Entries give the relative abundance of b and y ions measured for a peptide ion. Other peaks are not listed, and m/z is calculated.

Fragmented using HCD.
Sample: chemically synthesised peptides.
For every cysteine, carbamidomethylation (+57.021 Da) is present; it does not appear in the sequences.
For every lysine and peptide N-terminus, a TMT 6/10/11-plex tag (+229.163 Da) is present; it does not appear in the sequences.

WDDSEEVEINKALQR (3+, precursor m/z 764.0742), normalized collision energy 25
-----
> 175.119,0.38 y1
> 531.276,0.38 b2
> 536.345,0.38 y7(2+)
> 646.303,0.62 b3
> 650.401,0.38 y9(2+)
> 714.922,0.25 y10(2+)
> 822.960,1.00 y12(2+)
> 862.378,0.12 b5
> 880.473,0.38 y13(2+)
> 902.462,0.12 b11(2+)
> 937.980,0.38 b12(2+)
> 991.421,0.38 b6
> 994.522,0.12 b13(2+)
> 1058.552,0.50 b14(2+)
> 1219.532,0.25 b8
-----

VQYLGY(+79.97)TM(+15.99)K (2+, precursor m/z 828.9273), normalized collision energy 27
-----
> 329.239,1.00 b1
> 376.276,0.35 y1
> 457.297,0.73 b2
> 523.311,0.08 y2
> 620.361,0.47 b3
> 624.359,0.12 y3
> 664.812,0.05 y8(2+)
> 733.445,0.57 b4
> 790.466,0.10 b5
> 867.388,0.06 y4
> 924.410,0.38 y5
> 1033.496,0.07 b6
> 1037.494,0.17 y6
> 1134.543,0.04 b7
> 1200.557,0.20 y7
> 1281.579,0.06 b8
> 1328.616,0.05 y8
-----

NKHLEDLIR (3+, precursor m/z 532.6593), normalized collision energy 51
-----
> 175.119,1.00 y1
> 288.203,0.09 y2
> 344.213,0.23 b1
> 351.239,0.20 b2(2+)
> 401.287,0.53 y3
> 419.769,0.36 b3(2+)
> 476.311,0.05 b4(2+)
> 516.314,0.14 y4
> 540.832,0.06 b5(2+)
> 598.345,0.12 b6(2+)
> 645.357,0.06 y5
> 758.441,0.07 y6
> 895.500,0.04 y7
-----

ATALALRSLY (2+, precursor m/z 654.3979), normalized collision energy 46
-----
> 182.081,0.07 y1
> 295.165,0.04 y2
> 301.207,0.29 b1
> 402.255,0.34 b2
> 463.803,0.12 b7(2+)
> 473.292,0.90 b3
> 507.319,0.03 b8(2+)
> 538.298,0.06 y4
> 563.861,0.01 b9(2+)
> 586.376,1.00 b4
> 651.382,0.04 y5
> 657.413,0.84 b5
> 722.420,0.06 y6
> 770.497,0.12 b6
> 835.504,0.04 y7
> 906.541,0.06 y8
> 1007.588,0.06 y9
-----

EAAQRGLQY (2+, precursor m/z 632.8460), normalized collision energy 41
-----
> 182.081,0.19 y1
> 310.140,0.09 y2
> 359.213,0.56 b1
> 393.227,0.29 b5(2+)
> 421.738,0.16 b6(2+)
> 430.250,0.66 b2
> 478.280,0.11 b7(2+)
> 501.287,1.00 b3
> 542.309,0.14 b8(2+)
> 629.346,0.61 b4
> 636.346,0.09 y5
> 764.405,0.06 y6
> 785.447,0.02 b5
> 835.442,0.12 y7
> 842.468,0.02 b6
> 906.479,0.49 y8
> 955.552,0.03 b7
-----

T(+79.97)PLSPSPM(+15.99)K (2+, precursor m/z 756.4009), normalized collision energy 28
-----
> 376.276,0.06 y1
> 411.184,1.00 b1
> 551.312,0.02 y8(2+)
> 620.364,0.10 y3
> 621.321,0.09 b3
> 708.353,0.03 b4
> 804.449,0.26 y5
> 891.481,0.07 y6
> 1101.618,0.49 y8
-----

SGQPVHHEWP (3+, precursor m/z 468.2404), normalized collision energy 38
-----
> 116.071,1.00 y1
> 302.150,0.02 y2
> 317.202,0.05 b1
> 374.224,0.18 b2
> 418.235,0.26 b6(2+)
> 486.764,0.23 b7(2+)
> 502.282,0.77 b3
> 551.286,0.26 b8(2+)
> 599.335,0.09 b4
> 644.325,0.01 b9(2+)
> 698.403,0.48 b5
> 835.462,0.39 b6
-----

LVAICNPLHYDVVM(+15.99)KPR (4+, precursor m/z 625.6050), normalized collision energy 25
-----
> 463.922,0.33 y9(3+)
> 487.805,0.33 y6(2+)
> 513.360,0.17 b3
> 533.967,0.50 y11(3+)
> 624.360,0.17 b9(2+)
> 695.379,1.00 y9(2+)
> 763.405,0.33 b11(2+)
> 800.448,0.50 y11(2+)
> 900.517,0.50 b6
-----

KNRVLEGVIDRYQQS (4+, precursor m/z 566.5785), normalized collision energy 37
-----
> 106.050,0.31 y1
> 234.108,0.07 y2
> 286.529,0.18 b3(3+)
> 294.218,0.14 b1(2+)
> 319.552,0.04 b4(3+)
> 351.239,0.04 b2(2+)
> 357.246,0.05 b5(3+)
> 400.261,0.32 b6(3+)
> 419.268,0.56 b7(3+)
> 429.290,0.14 b3(2+)
> 452.291,0.31 b8(3+)
> 478.824,0.05 b4(2+)
> 489.985,0.09 b9(3+)
> 528.328,0.34 b10(3+)
> 535.366,0.06 b5(2+)
> 580.361,0.30 b11(3+)
> 599.887,0.33 b6(2+)
> 628.398,1.00 b7(2+)
> 634.716,0.12 b12(3+)
> 677.402,0.55 b13(3+)
> 677.932,0.54 b8(2+)
> 681.331,0.13 y5
> 720.088,0.07 b14(3+)
> 734.474,0.11 b9(2+)
> 791.988,0.24 b10(2+)
> 796.358,0.29 y6
> 909.442,0.21 y7
> 1065.532,0.05 y9
-----

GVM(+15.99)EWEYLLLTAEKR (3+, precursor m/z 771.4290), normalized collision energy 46
-----
> 175.119,1.00 y1
> 266.692,0.43 y2(2+)
> 287.192,0.92 b1
> 366.732,0.16 y4(2+)
> 386.260,0.92 b2
> 417.256,0.05 y5(2+)
> 473.798,0.10 y6(2+)
> 530.340,0.08 y7(2+)
> 532.377,0.60 y2
> 533.295,0.23 b3
> 586.882,0.09 y8(2+)
> 661.419,0.08 y3
> 662.338,0.49 b4
> 668.414,0.10 y9(2+)
> 732.457,0.17 y4
> 732.935,0.03 y10(2+)
> 825.974,0.03 y11(2+)
> 833.504,0.35 y5
> 848.417,0.17 b5
> 946.588,0.36 y6
> 977.460,0.23 b6
> 1059.672,0.35 y7
> 1140.523,0.06 b7
> 1172.756,0.22 y8
> 1335.820,0.10 y9
> 1464.862,0.08 y10
-----

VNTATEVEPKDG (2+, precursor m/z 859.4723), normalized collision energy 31
-----
> 443.282,0.27 b2
> 544.329,0.18 b3
> 548.324,0.03 y3
> 615.366,0.22 b4
> 645.377,1.00 y4
> 716.414,0.14 b5
> 764.443,0.20 b10(2+)
> 774.419,0.19 y5
> 821.956,0.58 b11(2+)
> 845.457,0.26 b6
> 873.488,0.17 y6
> 944.525,0.21 b7
> 1002.531,0.06 y7
> 1073.568,0.46 b8
> 1103.578,0.13 y8
> 1174.615,0.07 y9
> 1275.663,0.11 y10
-----

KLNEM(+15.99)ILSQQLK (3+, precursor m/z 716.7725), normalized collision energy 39
-----
> 294.218,0.07 b1(2+)
> 350.760,0.08 b2(2+)
> 376.276,1.00 y1
> 407.781,0.18 b3(2+)
> 472.302,0.90 b4(2+)
> 473.300,0.10 y6(2+)
> 489.360,0.53 y2
> 545.820,0.82 b5(2+)
> 587.428,0.06 b1
> 602.362,0.32 b6(2+)
> 603.360,0.04 y8(2+)
> 617.418,0.37 y3
> 658.904,0.17 b7(2+)
> 702.420,0.10 b8(2+)
> 745.477,0.17 y4
> 766.450,0.03 b9(2+)
> 830.479,0.05 b10(2+)
> 832.509,0.47 y5
> 943.598,0.08 b4
> 945.593,0.18 y6
> 1058.677,0.04 y7
-----